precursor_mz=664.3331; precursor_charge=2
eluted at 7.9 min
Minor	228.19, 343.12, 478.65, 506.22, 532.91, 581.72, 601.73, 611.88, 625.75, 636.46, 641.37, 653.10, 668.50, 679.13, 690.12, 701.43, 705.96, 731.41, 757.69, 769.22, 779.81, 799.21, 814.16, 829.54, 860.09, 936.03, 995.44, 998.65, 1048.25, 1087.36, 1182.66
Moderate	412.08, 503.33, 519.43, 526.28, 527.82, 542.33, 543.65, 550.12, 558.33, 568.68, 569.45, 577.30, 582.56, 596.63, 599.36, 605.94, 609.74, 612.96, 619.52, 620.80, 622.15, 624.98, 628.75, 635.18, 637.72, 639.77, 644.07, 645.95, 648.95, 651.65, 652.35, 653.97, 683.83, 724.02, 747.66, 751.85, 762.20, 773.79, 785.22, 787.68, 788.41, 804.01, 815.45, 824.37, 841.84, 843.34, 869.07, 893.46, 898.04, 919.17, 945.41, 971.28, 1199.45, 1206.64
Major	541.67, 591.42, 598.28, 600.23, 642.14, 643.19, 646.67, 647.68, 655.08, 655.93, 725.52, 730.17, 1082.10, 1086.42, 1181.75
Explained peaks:
* 598.28 = y5
* 971.28 = y8 +EED
* 1086.42 = y9 +D
* 543.65 = y9²⁺
* 1199.45 = y10 +L
* 600.23 = y10²⁺
* 730.17 = b6
* 945.41 = b8 +NT
* 541.67 = b9²⁺ +H
* 591.42 = b10²⁺ or y10-H2O²⁺
* 655.08 = parent-H2O²⁺
* 599.36 = y5 iso1
* 1087.36 = y9 iso1
Likeliest peptide: KLDEEDNTHVK [99%]
Formula: C55H90N16O22 | Calculated monoisotopic mass: 1326.6416 Da | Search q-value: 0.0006 | Precursor neutral mass: 1326.652 Da | Order not shown by the fragments: E4-D6, N7-T8, V10-K11

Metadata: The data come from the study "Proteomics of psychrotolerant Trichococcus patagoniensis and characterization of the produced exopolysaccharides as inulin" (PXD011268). The sample derives from Trichococcus patagoniensis. Experimental condition: strain: DSM 18806T; material: cells; treatment: growth at 30 °C; extract: French press lysate, in-gel tryptic digest; fraction: gel slice c. The digest was prepared with trypsin. The fragmentation method was CID, and the measurements were made on LTQ Orbitrap. Low-resolution MS/MS; allow 0.5 m/z on fragment masses.